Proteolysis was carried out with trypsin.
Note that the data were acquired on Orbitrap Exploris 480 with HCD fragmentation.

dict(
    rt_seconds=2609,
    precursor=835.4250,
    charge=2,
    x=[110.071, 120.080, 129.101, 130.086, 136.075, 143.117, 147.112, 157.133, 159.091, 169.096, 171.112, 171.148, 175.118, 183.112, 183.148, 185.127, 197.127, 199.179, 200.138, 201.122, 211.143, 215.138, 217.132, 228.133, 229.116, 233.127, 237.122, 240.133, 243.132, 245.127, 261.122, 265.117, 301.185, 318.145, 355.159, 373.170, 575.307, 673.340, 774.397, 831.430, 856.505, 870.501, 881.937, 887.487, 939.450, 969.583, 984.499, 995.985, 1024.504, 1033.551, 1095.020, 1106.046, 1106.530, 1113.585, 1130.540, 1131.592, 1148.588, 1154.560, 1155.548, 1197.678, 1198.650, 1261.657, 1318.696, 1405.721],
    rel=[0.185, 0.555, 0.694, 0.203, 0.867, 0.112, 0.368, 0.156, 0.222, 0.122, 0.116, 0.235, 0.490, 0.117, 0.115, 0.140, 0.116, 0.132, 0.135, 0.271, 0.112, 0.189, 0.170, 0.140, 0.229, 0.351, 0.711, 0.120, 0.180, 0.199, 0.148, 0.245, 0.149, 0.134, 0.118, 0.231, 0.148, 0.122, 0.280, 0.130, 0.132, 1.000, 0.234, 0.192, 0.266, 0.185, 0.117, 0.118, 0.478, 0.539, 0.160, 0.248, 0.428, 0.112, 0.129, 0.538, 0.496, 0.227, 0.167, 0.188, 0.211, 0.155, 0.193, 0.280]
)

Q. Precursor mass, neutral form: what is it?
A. 1668.835 Da = 2 × (m/z − 1.00728).

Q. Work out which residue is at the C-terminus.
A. Residue: arginine (R).

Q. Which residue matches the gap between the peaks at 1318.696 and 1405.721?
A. Between the peaks lies a gap of 87.025, matching serine (S), for which the residue mass is 87.032.

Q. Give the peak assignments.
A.
870.50 y(8)
136.08 Imm-Y
237.12 a(2)
1033.55 y(9)
1148.59 y(10)
175.12 y(1)
1405.72 y(13)
265.12 b(2)
373.17 internal-SGLD
1318.70 y(12)
1261.66 y(11)

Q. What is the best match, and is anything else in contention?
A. TYSGLDYPSLEAVVR (confident)

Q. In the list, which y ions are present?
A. y1, y8, y9, y10, y11, y12 and y13.

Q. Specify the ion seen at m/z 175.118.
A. The annotation at m/z 175.118 is y(1), which stands for the last residue (R), charge 1+.

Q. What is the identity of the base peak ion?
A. m/z 870.501 is labelled y(8), which refers to the last 8 residues (PSLEAVVR), charge 1+.

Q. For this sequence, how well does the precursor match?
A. Error -0.3 ppm vs. calculated m/z 835.4252.